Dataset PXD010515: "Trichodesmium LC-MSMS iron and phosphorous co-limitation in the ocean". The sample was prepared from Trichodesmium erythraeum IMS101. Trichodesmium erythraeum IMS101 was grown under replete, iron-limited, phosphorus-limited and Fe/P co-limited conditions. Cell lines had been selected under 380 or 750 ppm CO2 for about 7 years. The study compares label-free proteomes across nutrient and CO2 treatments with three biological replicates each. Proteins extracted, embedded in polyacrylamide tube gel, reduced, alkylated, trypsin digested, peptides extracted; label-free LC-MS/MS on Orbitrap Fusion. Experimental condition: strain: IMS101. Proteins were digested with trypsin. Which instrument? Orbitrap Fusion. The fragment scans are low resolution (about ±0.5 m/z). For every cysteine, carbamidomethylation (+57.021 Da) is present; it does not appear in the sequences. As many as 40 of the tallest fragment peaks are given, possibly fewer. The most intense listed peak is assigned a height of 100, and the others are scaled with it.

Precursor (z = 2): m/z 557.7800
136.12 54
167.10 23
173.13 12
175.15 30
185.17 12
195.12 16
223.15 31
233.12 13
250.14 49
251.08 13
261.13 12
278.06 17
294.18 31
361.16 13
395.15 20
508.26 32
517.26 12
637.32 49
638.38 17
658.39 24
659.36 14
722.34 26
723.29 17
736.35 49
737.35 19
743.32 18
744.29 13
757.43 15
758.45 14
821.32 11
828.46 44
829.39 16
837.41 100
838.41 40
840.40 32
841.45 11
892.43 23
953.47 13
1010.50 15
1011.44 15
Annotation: y1 +R at 175.15 | y3 +GY at 395.15 | y4 +I at 508.26 | y5 +E at 637.32 | y6 +V at 736.35 | y7 +T at 837.41 | b2 +NY at 278.06 | b2-NH3 at 261.13 | b3-H2O at 361.16 | a2 at 250.14 | Imm-Y at 136.12 | y5 iso1 at 638.38 | y6 iso1 at 737.35 | y7 iso1 at 838.41
Proposed sequence: NYTVEIGYR, probability 99%
Chemical formula: C50H75N13O16 | Theoretical neutral mass: 1113.5455 Da | Precursor mass error: -0.0 ppm | Organism: Trichodesmium erythraeum | Precursor neutral mass: 1113.545 Da